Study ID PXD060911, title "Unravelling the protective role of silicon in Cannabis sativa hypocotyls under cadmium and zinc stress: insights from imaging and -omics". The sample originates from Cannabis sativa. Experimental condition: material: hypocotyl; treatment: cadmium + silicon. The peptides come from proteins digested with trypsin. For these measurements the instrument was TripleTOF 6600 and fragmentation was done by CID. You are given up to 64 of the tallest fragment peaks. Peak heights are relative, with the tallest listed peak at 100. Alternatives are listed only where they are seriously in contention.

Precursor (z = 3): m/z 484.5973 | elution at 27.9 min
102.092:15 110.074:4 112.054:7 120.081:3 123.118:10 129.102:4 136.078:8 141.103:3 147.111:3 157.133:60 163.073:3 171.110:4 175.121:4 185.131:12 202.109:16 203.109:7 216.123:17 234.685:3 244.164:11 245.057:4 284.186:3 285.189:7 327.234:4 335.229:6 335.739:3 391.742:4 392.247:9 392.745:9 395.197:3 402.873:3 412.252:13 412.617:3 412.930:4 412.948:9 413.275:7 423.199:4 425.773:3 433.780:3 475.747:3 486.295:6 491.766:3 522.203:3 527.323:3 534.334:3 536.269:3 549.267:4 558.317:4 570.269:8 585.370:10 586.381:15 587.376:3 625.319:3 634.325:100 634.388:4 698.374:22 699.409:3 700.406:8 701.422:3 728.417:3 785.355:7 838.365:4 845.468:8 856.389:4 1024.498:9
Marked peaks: y13++ 634.325; a2 157.133; y8 698.374; y4 412.252; b2 185.131; y2 244.164; y9 845.468; Imm-H 110.074; y1-H2O 129.102; IG internal 171.110; GIDH internal 423.199; y11++ 549.267; Imm-F 120.081; y1 147.111; y10++ 491.766; y13-H2O++ 625.319
Leading candidate: AIGIDHFGASAPAPK, 99%
Formula: C66H102N18O19 | Theoretical neutral mass: 1450.7569 Da | Precursor error: +9.1 ppm | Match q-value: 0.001